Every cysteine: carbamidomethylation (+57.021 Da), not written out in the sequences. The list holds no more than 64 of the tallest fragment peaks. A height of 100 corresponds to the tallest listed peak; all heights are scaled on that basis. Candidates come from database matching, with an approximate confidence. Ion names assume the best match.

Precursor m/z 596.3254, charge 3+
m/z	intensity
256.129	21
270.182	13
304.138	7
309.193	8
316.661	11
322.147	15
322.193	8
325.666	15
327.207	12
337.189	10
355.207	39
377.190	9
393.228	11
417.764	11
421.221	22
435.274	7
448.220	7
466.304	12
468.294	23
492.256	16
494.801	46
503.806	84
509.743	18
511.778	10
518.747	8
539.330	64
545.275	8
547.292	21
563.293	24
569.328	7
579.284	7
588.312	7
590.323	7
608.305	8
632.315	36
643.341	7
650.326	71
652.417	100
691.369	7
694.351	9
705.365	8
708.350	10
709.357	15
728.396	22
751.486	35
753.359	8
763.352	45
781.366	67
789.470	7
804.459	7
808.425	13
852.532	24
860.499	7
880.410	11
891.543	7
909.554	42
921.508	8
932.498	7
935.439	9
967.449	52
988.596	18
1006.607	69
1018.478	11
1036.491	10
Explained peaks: 355.207 [y_3 +HAK]; 468.294 [y_4 +L]; 539.330 [y_5 +A]; 652.417 [y_6 +I]; 751.486 [y_7 +V]; 852.532 [y_8 +T]; 909.554 [y_9 +G]; 1006.607 [y_10 +P]; 503.806 [y_10(2+)]; 569.328 [y_11(2+) +M]; 322.147 [b_3 +PSH]; 421.221 [b_4 +V]; 492.256 [b_5 +A]; 563.293 [b_6 +A]; 650.326 [b_7 +S]; 325.666 [b_7(2+)]; 781.366 [b_8 +M]; 935.439 [b_10 +PG]; 1036.491 [b_11 +T]; 518.747 [b_11(2+)]; 417.764 [y_8-H2O(2+)]; 891.543 [y_9-H2O]; 988.596 [y_10-H2O]; 494.801 [y_10-H2O(2+)]; 304.138 [b_3-H2O]; 632.315 [b_7-H2O]; 316.661 [b_7-H2O(2+)]; 763.352 [b_8-H2O]; 1018.478 [b_11-H2O]; 509.743 [b_11-H2O(2+)]; 393.228 [a_4]; 590.323 [precursor-H2O(3+)]; 256.129 [int PGT]; 435.274 [int IALH]
Peptide call: PSHVAASMPGTVIALHAK (0.99)
Mods: none
Elemental formula: C79H131N23O22S
Error: -0.9 ppm
Share of listed intensity explained: 75%
Bond coverage: 13 of 17
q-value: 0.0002
Taxon: Myxococcus xanthus
Precursor neutral mass: 1785.954 Da
Specificity: one end was not made by the enzyme
Residues the ladder does not order: P1-H3, H16-K18

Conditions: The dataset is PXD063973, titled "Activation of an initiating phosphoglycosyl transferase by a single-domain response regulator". In terms of species, the sample is from Myxococcus xanthus DK 1622. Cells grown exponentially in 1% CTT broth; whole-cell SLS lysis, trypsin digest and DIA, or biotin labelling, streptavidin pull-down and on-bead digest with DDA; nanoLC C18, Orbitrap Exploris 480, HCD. Protease used: trypsin. The fragmentation method was HCD, and the measurements were made on Orbitrap Exploris 480.